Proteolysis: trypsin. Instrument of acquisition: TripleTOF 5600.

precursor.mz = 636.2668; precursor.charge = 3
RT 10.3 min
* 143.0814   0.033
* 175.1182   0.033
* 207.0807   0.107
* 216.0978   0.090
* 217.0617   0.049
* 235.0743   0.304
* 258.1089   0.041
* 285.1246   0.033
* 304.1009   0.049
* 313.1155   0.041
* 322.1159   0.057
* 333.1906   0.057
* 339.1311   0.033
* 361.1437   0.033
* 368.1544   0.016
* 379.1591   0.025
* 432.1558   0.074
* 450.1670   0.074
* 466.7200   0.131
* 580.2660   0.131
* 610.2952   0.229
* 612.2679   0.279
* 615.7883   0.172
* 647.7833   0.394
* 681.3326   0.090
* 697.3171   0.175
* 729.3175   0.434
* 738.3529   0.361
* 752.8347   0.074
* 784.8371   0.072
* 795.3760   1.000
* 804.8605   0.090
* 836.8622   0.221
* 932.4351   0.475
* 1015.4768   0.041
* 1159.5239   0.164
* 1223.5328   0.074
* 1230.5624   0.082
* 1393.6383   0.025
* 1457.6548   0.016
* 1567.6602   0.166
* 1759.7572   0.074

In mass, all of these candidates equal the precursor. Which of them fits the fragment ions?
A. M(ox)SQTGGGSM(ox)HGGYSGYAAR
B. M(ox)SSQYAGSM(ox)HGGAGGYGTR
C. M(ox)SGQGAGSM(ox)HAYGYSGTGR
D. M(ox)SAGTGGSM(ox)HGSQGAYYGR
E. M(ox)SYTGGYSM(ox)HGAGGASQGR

(B)

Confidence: confident
Peaks accounted for: 175.1182 = y1 | 207.0807 = a2 | 216.0978 = internal SQ | 217.0617 = b2-H2O | 235.0743 = b2 | 258.1089 = b3-CH4SO | 304.1009 = b3-H2O | 333.1906 = y3 | 379.1591 = internal SQY | 432.1558 = b4-H2O | 450.1670 = b4 | 466.7200 = y10++ | 580.2660 = y13-CH4SO++ | 610.2952 = y6 | 612.2679 = y13++ | 615.7883 = y14-CH4SO++ | 647.7833 = y14++ | 681.3326 = y7 | 697.3171 = y15-CH4SO++ | 729.3175 = y15++ | 738.3529 = y8 | 784.8371 = y16-NH3++ | 795.3760 = y9 | 804.8605 = y17-CH4SO++ | 836.8622 = y17++ | 932.4351 = y10 | 1015.4768 = y11-CH4SO | 1159.5239 = y13-CH4SO | 1223.5328 = y13 | 1230.5624 = y14-CH4SO | 1567.6602 = y16-H2O | 1759.7572 = y18